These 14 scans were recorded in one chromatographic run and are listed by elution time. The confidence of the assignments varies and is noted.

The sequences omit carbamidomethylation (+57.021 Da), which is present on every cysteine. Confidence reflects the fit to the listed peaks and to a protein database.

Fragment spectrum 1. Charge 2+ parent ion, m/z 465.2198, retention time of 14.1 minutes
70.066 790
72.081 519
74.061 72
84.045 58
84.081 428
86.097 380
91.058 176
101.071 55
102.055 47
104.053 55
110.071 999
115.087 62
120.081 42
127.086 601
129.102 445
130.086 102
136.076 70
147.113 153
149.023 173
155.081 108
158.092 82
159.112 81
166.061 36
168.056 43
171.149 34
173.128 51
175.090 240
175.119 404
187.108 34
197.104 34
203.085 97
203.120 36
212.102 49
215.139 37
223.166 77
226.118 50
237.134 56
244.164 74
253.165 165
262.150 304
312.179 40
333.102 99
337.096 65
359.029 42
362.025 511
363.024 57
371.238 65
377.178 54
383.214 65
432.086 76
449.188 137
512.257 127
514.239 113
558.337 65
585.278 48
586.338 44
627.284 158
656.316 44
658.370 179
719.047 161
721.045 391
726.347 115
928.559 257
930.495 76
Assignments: immonium V at 72.081, immonium E-18 at 84.045, immonium E at 102.055, immonium M at 104.053, immonium H at 110.071, y1-17 at 158.092, a2 at 175.090, y1 at 175.119, b2 at 203.085, y2 at 312.179, y3 at 383.214, y4 at 512.257, y5 at 627.284, y6 at 726.347
Matches:
  AMVDEAHR selected as M+1 (probable)
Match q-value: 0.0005
Order taken from the database: A1-M2

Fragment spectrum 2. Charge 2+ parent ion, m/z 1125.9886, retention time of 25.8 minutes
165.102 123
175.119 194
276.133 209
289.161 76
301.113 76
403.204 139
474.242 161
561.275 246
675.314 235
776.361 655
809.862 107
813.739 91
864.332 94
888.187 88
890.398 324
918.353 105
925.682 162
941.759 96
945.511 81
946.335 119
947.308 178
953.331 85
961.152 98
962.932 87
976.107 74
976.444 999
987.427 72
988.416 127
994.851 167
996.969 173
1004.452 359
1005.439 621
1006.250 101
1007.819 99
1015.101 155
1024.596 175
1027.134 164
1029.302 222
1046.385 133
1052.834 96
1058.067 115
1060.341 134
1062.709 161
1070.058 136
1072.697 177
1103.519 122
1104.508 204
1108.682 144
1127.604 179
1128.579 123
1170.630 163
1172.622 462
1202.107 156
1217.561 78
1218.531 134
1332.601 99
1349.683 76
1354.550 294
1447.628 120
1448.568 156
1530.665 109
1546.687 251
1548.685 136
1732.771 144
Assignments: y1 at 175.119, b2 at 276.133, y2 at 289.161, int(N[+0.9840]GQ) at 301.113, y3 at 403.204, y4 at 474.242, y5 at 561.275, y6 at 675.314, y7 at 776.361, y8 at 890.398, y9-17 at 987.427, y18^2+ at 988.416, y9 at 1004.452, y10 at 1103.519, y11 at 1217.561, y14 at 1546.687
Matches:
  FQEN[+0.9840]GQTNNNVNNTNSANNR (possible)
  FQENGQTNN[+0.9840]NVNNTNSANNR (unlikely)
  FQENGQTNNN[+0.9840]VNNTNSANNR (unlikely)
  FQENGQ[+0.9840]TNNNVNNTNSANNR (unlikely)

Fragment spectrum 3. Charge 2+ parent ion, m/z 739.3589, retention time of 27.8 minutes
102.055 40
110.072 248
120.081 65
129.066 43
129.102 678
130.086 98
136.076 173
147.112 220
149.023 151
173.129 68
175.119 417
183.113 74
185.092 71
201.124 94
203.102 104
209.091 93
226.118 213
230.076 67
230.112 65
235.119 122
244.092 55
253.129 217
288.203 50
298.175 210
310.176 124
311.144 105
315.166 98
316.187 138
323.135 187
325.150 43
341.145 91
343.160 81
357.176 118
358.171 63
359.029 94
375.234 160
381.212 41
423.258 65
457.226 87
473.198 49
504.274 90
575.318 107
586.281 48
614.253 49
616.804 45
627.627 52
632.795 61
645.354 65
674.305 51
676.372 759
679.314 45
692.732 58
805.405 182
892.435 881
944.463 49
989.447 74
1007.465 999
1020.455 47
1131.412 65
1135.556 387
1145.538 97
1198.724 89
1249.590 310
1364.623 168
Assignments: immonium E at 102.055, y1 at 175.119, a2 at 201.124, int(N[+0.9840]N) at 230.076, y2 at 288.203, a3 at 315.166, b3-18 at 325.150, b3 at 343.160, int(N[+0.9840]NK) at 358.171, y3 at 375.234, int(N[+0.9840]NKD) at 473.198, y4 at 504.274, y5 at 575.318, b5 at 586.281, y12-17^2+ at 674.305, y7 at 805.405, y8 at 892.435, y9-18 at 989.447, y9 at 1007.465, y10 at 1135.556, y11 at 1249.590, y12 at 1364.623
Matches:
  LN[+0.9840]NKDSETAESIR (probable)
  LNN[+0.9840]KDSETAESIR (unlikely)
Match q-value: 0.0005
Order taken from the database: E7-T8

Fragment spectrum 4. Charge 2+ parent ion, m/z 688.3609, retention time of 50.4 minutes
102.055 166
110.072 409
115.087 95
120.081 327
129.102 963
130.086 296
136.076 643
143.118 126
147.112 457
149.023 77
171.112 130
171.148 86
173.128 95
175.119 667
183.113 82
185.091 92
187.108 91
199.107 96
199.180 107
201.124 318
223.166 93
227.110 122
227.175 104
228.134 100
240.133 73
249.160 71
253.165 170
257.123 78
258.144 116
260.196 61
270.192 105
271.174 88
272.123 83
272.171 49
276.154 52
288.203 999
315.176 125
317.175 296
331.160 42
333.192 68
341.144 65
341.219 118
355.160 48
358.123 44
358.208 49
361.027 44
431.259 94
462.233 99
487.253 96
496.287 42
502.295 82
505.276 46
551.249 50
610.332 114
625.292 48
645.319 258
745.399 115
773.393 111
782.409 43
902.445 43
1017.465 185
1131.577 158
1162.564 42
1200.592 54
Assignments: immonium E at 102.055, immonium F at 120.081, y1 at 175.119, b2-17 at 227.110, b7 at 782.409, y10 at 1131.577, b11 at 1200.592
Matches:
  SRPEQAIVFGDR selected as M+1 (possible)

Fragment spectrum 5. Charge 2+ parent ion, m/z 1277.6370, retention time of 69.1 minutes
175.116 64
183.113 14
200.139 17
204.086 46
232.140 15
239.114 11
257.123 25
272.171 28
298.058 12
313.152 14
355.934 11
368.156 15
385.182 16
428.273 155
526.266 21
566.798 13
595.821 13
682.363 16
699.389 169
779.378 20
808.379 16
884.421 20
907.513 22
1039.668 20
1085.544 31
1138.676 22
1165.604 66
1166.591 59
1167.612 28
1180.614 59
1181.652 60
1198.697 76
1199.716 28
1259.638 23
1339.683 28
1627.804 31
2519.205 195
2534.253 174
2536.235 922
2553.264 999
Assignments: y1 at 175.116, b2-18 at 239.114, b2 at 257.123, y2 at 272.171, b3-17 at 368.156, b3 at 385.182, y3 at 428.273, y4-17 at 526.266, y6-17 at 682.363, y6 at 699.389, b7-17 at 779.378, p at 2553.264
Matches:
  QQQPSQVNPTGTSSVVTDVGDRPR selected as M+1 (probable)
  QQQPSQ[+0.9840]VNPTGTSSVVTDVGDRPR (unlikely)
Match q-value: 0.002
Order taken from the database: P4-D18, V19-D21

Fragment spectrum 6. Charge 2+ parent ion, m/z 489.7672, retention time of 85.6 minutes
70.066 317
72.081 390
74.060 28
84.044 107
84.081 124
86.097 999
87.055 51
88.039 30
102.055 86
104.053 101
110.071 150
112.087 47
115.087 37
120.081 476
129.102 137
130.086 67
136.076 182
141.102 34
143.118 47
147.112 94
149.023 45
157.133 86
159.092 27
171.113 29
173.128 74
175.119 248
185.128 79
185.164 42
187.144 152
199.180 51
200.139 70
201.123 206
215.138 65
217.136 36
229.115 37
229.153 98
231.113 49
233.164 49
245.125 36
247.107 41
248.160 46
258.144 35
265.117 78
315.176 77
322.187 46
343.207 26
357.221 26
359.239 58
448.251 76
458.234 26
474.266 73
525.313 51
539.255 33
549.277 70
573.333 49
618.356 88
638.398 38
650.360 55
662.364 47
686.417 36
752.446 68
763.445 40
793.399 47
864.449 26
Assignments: immonium V at 72.081, immonium L/I at 86.097, immonium M at 104.053, immonium R-17 at 112.087, a2 at 157.133, y1 at 175.119, b2 at 185.128, y5 at 549.277, y6 at 662.364, y7 at 793.399, y8 at 864.449
Matches:
  LAMLSMGVR selected as M+1 (likely)
  EYLVDLAR (unlikely)

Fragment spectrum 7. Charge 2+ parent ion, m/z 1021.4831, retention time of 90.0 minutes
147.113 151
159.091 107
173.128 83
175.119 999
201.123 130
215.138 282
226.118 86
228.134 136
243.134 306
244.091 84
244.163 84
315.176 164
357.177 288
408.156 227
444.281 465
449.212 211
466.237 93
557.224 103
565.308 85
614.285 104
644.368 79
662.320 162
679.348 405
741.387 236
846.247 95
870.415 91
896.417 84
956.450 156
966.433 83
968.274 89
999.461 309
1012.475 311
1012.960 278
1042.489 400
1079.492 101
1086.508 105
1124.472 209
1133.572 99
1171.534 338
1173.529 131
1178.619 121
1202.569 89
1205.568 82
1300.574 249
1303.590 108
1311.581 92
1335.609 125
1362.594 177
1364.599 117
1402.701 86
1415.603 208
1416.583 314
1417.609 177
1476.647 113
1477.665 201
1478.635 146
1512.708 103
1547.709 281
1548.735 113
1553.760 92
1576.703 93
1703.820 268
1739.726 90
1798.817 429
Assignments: y1 at 175.119, a2 at 215.138, int(NL) at 228.134, b2 at 243.134, int(EN) at 244.091, b3 at 357.177, y3-17 at 449.212, y3 at 466.237, y4 at 565.308, y5-17 at 662.320, y5 at 679.348, b6 at 741.387, b7 at 870.415, b8 at 999.461, p-17^2+ at 1012.475, y8 at 1042.489, b9 at 1086.508, y9 at 1171.534, y10 at 1300.574, b11 at 1362.594, y11 at 1415.603, b12 at 1476.647, y14 at 1798.817
Matches:
  LENLRDEESFENVYQR selected as M+1 (confident)
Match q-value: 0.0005
Order taken from the database: L1-E2, L4-R5, F10-E11, Y14-Q15

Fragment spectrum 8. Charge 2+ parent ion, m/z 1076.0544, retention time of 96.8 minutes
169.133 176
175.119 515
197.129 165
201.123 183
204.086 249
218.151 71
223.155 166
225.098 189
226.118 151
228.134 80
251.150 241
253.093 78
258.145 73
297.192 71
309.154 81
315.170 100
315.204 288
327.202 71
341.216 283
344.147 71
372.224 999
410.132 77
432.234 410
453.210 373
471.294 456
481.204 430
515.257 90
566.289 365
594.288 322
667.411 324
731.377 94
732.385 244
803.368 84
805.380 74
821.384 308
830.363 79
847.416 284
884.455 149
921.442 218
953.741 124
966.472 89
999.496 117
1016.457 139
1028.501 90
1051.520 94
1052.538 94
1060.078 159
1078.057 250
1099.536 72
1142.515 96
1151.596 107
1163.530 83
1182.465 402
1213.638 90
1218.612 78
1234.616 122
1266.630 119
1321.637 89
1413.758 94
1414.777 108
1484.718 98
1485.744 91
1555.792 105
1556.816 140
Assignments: a2 at 201.123, y2 at 218.151, int(GPA) at 226.118, int(LGS) at 258.145, y3-18 at 297.192, y3 at 315.204, b3 at 344.147, y4 at 372.224, a4 at 453.210, y5 at 471.294, b4 at 481.204, a5 at 566.289, b5 at 594.288, y7 at 667.411, b8-18 at 821.384, y9 at 884.455, b19^2+ at 966.472, y10 at 999.496, y16 at 1555.792
Matches:
  VEDHLGSTVIVDGCPVVGPAK selected as M+2 (confident)
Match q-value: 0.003
Order taken from the database: V1-D3, G6-V11, G13-C14, P15-V16, A20-K21

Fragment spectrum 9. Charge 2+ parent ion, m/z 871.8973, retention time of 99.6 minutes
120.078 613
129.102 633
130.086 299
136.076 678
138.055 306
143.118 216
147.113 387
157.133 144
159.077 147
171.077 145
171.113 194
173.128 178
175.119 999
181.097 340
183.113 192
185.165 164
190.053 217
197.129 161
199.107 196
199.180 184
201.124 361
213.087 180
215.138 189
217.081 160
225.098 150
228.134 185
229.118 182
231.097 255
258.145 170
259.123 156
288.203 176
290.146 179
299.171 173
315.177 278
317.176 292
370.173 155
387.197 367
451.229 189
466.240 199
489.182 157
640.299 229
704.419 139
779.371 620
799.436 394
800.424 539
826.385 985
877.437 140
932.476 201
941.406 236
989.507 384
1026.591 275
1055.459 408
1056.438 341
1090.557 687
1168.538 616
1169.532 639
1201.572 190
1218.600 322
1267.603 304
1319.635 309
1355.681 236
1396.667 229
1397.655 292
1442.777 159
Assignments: immonium Y at 136.076, y1 at 175.119, b2-64 at 181.097, y5 at 640.299, y6 at 826.385, y7 at 941.406, y8 at 1055.459, y9 at 1168.538, y9 isotope at 1169.532, y10 at 1267.603, y11 at 1396.667
Matches:
  M[+15.9949]PTEVLNDWSYNTR selected as M+1 (confident)
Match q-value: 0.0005
Order taken from the database: M1-T3, S10-T13

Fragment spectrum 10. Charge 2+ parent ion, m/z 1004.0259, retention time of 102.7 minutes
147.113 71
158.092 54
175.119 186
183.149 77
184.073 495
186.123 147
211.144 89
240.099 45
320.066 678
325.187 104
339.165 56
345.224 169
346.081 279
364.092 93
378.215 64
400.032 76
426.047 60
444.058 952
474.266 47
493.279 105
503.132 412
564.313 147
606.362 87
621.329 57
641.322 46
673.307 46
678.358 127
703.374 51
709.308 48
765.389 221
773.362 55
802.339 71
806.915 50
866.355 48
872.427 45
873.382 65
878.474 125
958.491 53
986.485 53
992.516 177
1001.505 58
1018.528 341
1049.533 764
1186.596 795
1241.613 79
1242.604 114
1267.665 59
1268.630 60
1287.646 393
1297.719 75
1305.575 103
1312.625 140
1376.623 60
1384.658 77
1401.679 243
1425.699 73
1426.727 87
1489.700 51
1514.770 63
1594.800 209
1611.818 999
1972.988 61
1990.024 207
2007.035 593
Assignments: y1-17 at 158.092, y1 at 175.119, int(PL-28) at 183.149, int(GK) at 186.123, int(PL) at 211.144, int(PLN) at 325.187, y3 at 345.224, b4-18 at 378.215, y4 at 474.266, b5 at 493.279, b6 at 606.362, y5 at 621.329, y6 at 678.358, b7-17 at 703.374, y7 at 765.389, y8 at 878.474, y9 at 992.516, y10 at 1049.533, y11 at 1186.596, y12 at 1287.646, y13-17 at 1384.658, y13 at 1401.679, y14 at 1514.770, y15-17 at 1594.800, y15 at 1611.818, p at 2007.035
Matches:
  LN[-17.0265]GKPLNTHGNLSGFEGLR (likely)

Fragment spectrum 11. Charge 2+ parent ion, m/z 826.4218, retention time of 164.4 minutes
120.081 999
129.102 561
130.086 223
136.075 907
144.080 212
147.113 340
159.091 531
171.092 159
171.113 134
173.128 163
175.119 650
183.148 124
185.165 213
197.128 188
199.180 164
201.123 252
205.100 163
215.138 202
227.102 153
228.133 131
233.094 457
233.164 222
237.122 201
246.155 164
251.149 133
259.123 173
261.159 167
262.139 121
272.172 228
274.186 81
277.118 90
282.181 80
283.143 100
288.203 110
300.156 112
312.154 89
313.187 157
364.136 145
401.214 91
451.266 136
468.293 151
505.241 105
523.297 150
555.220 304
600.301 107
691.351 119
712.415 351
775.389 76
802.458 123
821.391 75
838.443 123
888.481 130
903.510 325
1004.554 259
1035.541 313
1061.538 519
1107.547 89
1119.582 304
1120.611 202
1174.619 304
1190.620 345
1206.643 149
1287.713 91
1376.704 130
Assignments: immonium F at 120.081, immonium Y at 136.075, y1 at 175.119, a2 at 205.100, b2 at 233.094, y2 at 274.186, b3 at 364.136, y4-17 at 451.266, y4 at 468.293, y6 at 712.415, y13^2+ at 775.389, y9 at 1061.538, y10 at 1174.619, y11 at 1287.713
Matches:
  TMMLLGYEPFPPVR selected as M+1 (confident)
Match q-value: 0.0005
Order taken from the database: G6-E8, P9-F10

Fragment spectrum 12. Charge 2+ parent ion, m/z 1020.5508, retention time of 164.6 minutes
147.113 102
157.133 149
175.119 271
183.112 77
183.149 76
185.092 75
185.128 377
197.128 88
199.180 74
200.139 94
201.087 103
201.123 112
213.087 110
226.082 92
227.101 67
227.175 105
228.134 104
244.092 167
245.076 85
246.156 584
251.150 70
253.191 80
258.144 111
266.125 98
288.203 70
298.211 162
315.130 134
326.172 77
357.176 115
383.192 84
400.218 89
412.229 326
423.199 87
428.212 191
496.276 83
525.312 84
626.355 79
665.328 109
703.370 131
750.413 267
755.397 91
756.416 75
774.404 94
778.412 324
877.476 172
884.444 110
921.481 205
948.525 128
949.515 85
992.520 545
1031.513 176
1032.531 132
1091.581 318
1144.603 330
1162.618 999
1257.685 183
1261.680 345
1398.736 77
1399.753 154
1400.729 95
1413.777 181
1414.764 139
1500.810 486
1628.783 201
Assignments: a2 at 157.133, y1 at 175.119, b2 at 185.128, int(LL-28) at 199.180, int(LL) at 227.175, y2 at 246.156, b3 at 298.211, int(DHVA) at 423.199, y7 at 703.370, a7 at 750.413, y8 at 774.404, b7 at 778.412, b8 at 877.476, y9 at 921.481, b9 at 948.525, y10 at 992.520, y11 at 1091.581, y12-18 at 1144.603, y12 at 1162.618, y13 at 1261.680, y14 at 1398.736, y16 at 1628.783
Matches:
  IALLDDHVAVAFAGLTADAR selected as M+1 (confident)
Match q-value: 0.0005
Order taken from the database: I1-A2, G14-D18

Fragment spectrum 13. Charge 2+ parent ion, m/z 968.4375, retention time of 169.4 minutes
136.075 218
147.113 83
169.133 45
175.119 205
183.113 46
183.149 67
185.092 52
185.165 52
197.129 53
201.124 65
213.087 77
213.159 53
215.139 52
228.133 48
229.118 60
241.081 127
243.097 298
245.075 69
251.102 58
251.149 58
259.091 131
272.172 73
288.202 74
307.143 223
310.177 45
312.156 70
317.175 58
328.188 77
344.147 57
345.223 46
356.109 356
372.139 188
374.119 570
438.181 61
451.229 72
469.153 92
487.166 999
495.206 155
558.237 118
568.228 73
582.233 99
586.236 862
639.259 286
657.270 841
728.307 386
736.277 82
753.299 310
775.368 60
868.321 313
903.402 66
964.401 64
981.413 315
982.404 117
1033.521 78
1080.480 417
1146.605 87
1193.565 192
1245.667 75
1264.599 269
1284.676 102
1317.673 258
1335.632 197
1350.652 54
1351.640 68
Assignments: no assignments
Matches: unknown

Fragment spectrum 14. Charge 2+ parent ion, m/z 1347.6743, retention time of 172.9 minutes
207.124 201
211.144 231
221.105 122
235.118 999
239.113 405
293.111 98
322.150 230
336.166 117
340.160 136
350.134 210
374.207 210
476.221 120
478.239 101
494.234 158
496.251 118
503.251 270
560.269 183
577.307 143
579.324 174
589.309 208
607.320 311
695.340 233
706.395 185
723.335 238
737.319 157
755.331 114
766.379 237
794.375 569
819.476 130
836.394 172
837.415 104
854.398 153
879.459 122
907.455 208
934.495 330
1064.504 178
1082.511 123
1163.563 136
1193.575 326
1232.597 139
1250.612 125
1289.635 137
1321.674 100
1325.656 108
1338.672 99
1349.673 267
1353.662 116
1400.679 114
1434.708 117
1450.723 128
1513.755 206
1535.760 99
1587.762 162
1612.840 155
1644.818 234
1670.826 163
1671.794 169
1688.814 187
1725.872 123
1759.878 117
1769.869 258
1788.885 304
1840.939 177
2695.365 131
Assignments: y4 at 503.251, b12-18^2+ at 607.320, p-18^2+ at 1338.672
Matches:
  CRAAASLSSTLLTRELWSGMEQAR (unlikely)
  HPVVPISSIDAPHYAQASQLYPM[+15.9949]R selected as M+1 (unlikely)

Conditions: The sample comes from Schistosoma mansoni. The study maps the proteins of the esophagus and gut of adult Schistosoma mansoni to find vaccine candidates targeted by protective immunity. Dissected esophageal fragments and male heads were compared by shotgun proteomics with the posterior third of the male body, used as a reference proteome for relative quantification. Conditions of this sample: material: male head; time: adult, 45 days after mouse infection; sex: male. Digestion enzyme: trypsin.